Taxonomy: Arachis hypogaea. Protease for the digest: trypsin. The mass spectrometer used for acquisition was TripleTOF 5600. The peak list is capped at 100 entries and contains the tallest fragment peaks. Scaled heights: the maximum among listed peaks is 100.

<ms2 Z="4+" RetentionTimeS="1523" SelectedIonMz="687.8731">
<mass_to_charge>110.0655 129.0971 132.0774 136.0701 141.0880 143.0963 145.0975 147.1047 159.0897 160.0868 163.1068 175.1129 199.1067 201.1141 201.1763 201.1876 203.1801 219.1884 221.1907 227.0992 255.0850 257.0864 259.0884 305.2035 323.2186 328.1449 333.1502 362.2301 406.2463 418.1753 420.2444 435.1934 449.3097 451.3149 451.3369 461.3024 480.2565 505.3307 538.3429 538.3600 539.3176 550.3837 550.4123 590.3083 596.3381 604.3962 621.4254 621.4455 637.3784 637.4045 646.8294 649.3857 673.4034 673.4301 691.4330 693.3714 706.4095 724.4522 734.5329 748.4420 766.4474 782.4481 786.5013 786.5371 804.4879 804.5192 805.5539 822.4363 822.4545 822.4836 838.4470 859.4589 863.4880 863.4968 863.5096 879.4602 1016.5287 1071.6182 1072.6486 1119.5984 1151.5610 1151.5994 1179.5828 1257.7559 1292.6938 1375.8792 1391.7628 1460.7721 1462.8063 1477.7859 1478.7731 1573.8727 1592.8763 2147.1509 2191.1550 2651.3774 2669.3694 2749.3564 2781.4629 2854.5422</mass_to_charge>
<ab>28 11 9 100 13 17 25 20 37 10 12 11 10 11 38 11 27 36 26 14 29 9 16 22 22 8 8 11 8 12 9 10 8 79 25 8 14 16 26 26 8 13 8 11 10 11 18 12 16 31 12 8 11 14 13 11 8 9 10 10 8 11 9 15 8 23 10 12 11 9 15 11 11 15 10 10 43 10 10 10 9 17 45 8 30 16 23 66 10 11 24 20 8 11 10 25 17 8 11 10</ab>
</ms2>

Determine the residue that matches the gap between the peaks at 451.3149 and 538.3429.
The gap amounts to 87.0280; the matching residue is serine (S) at residue mass 87.0320.

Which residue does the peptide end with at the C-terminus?
Residue: lysine (K).

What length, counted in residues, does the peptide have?
20 residues.

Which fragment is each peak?
451.3149  y1 +K(+304.21)
538.3429  y2 +S
838.4470  y5 +DGQ
362.2301  b1 +(+304.21)-G
822.4363  b5
480.2565  b6++ +H
1016.5287  b7 +G
1179.5828  b8 +Y
1292.6938  b9 +L
646.8294  b9++
1391.7628  b10 +V
1478.7731  b11 +S
649.3857  y3-NH3
706.4095  y4-NH3
1460.7721  b11-H2O
1573.8727  b12-H2O

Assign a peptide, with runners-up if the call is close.
(+304.21)-GFQGQHGYLVSLYGVDGQSK(+304.21)
Estimated probability: 99%

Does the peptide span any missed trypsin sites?
The peptide contains none.

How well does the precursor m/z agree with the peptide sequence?
With a calculated m/z of 687.8696, the error comes to +5.1 ppm.

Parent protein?
Gfo/Idh/MocA-like oxidoreductase N-terminal domain-containing protein (Ahy_B03g066648, A0A445A4K3), residues 268 to 287 (other genes whose proteins hold it: 1).